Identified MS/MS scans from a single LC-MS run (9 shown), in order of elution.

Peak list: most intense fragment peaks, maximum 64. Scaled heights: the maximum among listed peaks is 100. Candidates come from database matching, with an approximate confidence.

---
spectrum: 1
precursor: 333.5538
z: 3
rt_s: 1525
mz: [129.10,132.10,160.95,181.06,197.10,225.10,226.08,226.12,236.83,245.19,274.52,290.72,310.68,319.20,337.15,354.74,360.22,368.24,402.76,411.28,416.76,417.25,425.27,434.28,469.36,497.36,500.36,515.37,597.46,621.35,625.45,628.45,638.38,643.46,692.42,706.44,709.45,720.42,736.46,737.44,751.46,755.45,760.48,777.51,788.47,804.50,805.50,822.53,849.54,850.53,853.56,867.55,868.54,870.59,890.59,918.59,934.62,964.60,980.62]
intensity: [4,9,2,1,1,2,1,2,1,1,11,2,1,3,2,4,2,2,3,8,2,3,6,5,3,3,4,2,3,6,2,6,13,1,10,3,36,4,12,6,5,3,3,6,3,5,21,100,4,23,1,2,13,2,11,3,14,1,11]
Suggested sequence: QNKKRVLL (confidence 99%)
Fragment ions:
* 132.10 = y1
* 225.10 = b2-H2O
* 226.08 = b2-NH3
* 245.19 = y2
* 319.20 = b5-H2O^2+
* 425.27 = b7-H2O^2+
* 434.28 = b7^2+
* 497.36 = internal KRVL
* 500.36 = y4
* 628.45 = y5
* 638.38 = b5-NH3
* 736.46 = b6-H2O
* 737.44 = b6-NH3
* 849.54 = b7-H2O
* 850.53 = b7-NH3
* 853.56 = y7-NH3
* 867.55 = b7
* 870.59 = y7

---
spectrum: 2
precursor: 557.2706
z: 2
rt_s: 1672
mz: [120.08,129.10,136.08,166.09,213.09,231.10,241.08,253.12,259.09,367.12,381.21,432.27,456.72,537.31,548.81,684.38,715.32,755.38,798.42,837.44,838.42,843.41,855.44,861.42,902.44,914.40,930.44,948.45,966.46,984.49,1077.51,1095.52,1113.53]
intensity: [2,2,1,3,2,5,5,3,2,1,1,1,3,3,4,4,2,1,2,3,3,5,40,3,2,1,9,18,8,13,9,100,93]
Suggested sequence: EEGNFRKSF (confidence 99%)
Fragment ions:
* 120.08 = imm. F
* 166.09 = y1
* 231.10 = a2
* 241.08 = b2-H2O
* 253.12 = y2
* 259.09 = b2
* 381.21 = y3
* 432.27 = internal FRK
* 537.31 = y4
* 684.38 = y5
* 715.32 = b6-H2O
* 798.42 = y6
* 837.44 = y7-H2O
* 838.42 = y7-NH3
* 843.41 = b7-H2O
* 855.44 = y7
* 861.42 = b7
* 930.44 = b8-H2O
* 948.45 = b8
* 984.49 = y8
* 1113.53 = precursor

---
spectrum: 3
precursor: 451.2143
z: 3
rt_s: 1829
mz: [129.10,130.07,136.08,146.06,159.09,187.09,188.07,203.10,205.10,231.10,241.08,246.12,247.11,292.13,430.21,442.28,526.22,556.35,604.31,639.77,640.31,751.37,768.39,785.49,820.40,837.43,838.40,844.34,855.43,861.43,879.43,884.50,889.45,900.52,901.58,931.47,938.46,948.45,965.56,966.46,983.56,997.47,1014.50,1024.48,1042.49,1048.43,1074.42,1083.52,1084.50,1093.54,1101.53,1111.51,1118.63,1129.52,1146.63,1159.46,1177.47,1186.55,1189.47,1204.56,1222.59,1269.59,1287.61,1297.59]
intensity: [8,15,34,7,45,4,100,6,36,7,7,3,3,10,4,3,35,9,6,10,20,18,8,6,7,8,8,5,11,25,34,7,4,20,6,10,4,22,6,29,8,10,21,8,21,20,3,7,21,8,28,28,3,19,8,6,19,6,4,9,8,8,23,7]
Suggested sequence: EEERPKQYSW (confidence 90%)
Fragment ions:
* 136.08 = imm. Y
* 159.09 = imm. W
* 187.09 = y1-H2O
* 205.10 = y1
* 231.10 = a2
* 241.08 = b2-H2O
* 292.13 = y2
* 526.22 = b4-H2O
* 604.31 = internal PKQYS
* 751.37 = b6-H2O
* 879.43 = b7-H2O
* 1042.49 = b8-H2O
* 1093.54 = y8
* 1129.52 = b9-H2O
* 1204.56 = y9-H2O
* 1222.59 = y9

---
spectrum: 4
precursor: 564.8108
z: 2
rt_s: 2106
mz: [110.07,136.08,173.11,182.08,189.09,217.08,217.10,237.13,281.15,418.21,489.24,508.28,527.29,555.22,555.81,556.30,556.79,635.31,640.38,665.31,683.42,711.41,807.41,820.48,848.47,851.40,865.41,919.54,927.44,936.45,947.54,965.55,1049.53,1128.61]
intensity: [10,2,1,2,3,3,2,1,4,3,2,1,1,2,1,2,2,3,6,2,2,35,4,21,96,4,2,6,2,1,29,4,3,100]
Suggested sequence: REQLIAHVY (confidence 99%)
Fragment ions:
* 110.07 = imm. H
* 136.08 = imm. Y
* 182.08 = y1
* 237.13 = internal HV
* 281.15 = y2
* 418.21 = y3
* 489.24 = y4
* 527.29 = b4
* 555.81 = precursor-H2O^2+
* 556.30 = precursor-NH3^2+
* 640.38 = b5
* 683.42 = a6
* 711.41 = b6
* 820.48 = a7
* 848.47 = b7
* 919.54 = a8
* 947.54 = b8
* 1128.61 = precursor

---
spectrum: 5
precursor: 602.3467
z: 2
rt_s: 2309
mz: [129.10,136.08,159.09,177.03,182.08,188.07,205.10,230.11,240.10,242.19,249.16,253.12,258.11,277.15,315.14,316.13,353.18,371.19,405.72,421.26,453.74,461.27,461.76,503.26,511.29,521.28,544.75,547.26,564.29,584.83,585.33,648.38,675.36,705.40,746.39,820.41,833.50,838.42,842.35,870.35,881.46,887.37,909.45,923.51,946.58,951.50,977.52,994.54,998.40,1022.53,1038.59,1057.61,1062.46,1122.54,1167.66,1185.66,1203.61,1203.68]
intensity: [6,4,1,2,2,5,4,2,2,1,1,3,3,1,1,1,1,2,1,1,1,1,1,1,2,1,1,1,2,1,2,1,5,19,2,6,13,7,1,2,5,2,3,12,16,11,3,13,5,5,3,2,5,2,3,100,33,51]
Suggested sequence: QELKGNIRVF (confidence 99%)
Fragment ions:
* 230.11 = a2
* 240.10 = b2-H2O
* 258.11 = b2
* 353.18 = b3-H2O
* 371.19 = b3
* 421.26 = y3
* 461.27 = b8-H2O^2+
* 461.76 = b8-NH3^2+
* 511.29 = b9-NH3^2+
* 648.38 = y5
* 705.40 = y6
* 833.50 = y7
* 946.58 = y8
* 1057.61 = y9-H2O
* 1203.68 = precursor

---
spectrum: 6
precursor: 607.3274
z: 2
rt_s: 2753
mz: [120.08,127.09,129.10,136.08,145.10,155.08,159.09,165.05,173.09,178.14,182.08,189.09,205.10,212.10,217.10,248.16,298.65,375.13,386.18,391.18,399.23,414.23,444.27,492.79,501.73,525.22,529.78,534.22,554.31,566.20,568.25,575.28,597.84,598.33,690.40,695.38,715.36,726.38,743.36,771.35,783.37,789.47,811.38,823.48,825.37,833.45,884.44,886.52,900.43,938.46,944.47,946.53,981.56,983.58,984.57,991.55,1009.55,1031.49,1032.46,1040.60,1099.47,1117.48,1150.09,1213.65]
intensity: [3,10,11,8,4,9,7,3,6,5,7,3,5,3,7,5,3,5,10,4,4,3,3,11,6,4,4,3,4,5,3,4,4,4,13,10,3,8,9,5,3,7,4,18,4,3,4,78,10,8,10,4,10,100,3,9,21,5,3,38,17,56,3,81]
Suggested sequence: RELPAQKWW (confidence 90%)
Fragment ions:
* 159.09 = imm. W
* 205.10 = y1
* 391.18 = y2
* 399.23 = b3
* 695.38 = b6
* 823.48 = b7
* 981.56 = a8
* 991.55 = b8-H2O
* 1009.55 = b8
* 1213.65 = precursor

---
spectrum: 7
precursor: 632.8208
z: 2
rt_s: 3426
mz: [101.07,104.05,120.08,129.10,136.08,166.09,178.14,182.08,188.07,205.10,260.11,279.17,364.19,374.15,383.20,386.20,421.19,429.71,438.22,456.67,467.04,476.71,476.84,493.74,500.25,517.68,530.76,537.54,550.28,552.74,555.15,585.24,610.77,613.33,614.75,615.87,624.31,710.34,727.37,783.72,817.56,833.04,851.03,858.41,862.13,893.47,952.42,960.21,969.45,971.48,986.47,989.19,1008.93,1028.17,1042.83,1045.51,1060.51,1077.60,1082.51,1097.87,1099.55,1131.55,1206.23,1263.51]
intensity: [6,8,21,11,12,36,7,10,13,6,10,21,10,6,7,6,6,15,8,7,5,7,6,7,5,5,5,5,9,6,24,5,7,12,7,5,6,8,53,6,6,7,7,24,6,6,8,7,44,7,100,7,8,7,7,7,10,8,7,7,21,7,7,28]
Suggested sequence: KEQNLNMQLF (confidence 99%)
Fragment ions:
* 101.07 = imm. Q
* 104.05 = imm. M
* 120.08 = imm. F
* 166.09 = y1
* 260.11 = internal MQ
* 279.17 = y2
* 364.19 = b6^2+
* 374.15 = internal NMQ
* 386.20 = b3
* 421.19 = b7-NH3^2+
* 429.71 = b7^2+
* 493.74 = b8^2+
* 500.25 = b4
* 550.28 = b9^2+
* 613.33 = b5
* 624.31 = precursor-NH3^2+
* 710.34 = b6-NH3
* 727.37 = b6
* 858.41 = b7
* 969.45 = b8-NH3
* 986.47 = b8
* 1099.55 = b9

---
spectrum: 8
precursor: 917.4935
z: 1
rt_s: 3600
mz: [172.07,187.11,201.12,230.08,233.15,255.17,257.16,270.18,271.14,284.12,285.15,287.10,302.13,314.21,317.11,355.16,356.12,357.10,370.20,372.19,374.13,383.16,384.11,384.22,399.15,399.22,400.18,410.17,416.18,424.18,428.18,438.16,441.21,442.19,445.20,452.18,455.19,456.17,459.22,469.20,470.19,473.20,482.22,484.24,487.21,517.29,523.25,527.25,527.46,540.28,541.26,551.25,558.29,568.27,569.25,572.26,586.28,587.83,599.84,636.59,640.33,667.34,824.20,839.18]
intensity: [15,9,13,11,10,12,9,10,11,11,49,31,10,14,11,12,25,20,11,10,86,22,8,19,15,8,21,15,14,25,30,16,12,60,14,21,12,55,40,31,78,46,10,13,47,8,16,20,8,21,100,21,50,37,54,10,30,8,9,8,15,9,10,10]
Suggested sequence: VSDNGIVTL (confidence 99%)
Fragment ions:
* 187.11 = b2
* 233.15 = y2
* 270.18 = internal GIV
* 285.15 = internal NGI
* 287.10 = internal DNG
* 302.13 = b3
* 314.21 = y3-H2O
* 317.11 = internal SDN
* 374.13 = internal SDNG
* 384.22 = internal NGIV
* 399.15 = b4-NH3
* 400.18 = internal DNGI
* 416.18 = b4
* 445.20 = a5
* 455.19 = b5-H2O
* 456.17 = b5-NH3
* 473.20 = b5
* 558.29 = a6
* 568.27 = b6-H2O
* 569.25 = b6-NH3
* 586.28 = b6
* 667.34 = b7-H2O

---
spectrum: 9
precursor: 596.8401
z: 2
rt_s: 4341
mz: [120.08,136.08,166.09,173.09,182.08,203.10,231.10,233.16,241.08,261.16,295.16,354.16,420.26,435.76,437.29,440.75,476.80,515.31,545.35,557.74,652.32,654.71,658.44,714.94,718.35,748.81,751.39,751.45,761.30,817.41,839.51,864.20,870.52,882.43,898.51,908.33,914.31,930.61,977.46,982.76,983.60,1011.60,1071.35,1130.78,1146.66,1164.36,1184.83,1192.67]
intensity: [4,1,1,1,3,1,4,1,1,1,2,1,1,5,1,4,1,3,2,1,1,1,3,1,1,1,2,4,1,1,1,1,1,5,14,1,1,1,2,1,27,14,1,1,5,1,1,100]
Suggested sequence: (pyro)-QEILRKFLY (confidence 99%)
Fragment ions:
* 120.08 = imm. F
* 136.08 = imm. Y
* 182.08 = y1
* 241.08 = b2
* 295.16 = y2
* 354.16 = b3
* 420.26 = y6^2+
* 440.75 = b7-H2O^2+
* 476.80 = y7^2+
* 545.35 = internal LRKF
* 751.45 = b6
* 839.51 = y6
* 870.52 = a7
* 898.51 = b7
* 983.60 = a8
* 1011.60 = b8
* 1192.67 = precursor

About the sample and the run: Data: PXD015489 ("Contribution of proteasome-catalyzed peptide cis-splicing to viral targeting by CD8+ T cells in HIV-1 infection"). Organism(s): Homo sapiens. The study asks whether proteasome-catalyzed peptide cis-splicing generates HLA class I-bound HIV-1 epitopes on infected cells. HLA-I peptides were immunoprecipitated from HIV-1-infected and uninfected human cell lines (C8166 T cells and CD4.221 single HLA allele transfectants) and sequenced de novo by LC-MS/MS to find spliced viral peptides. Recorded for this sample: strain: C8166; material: T cell line cells; treatment: HIV-1 IIIB infection; extract: HLA class I-bound peptides (W6/32 immunoprecipitation). Digestion protocol: none (no protease). Recorded on Orbitrap Fusion Lumos.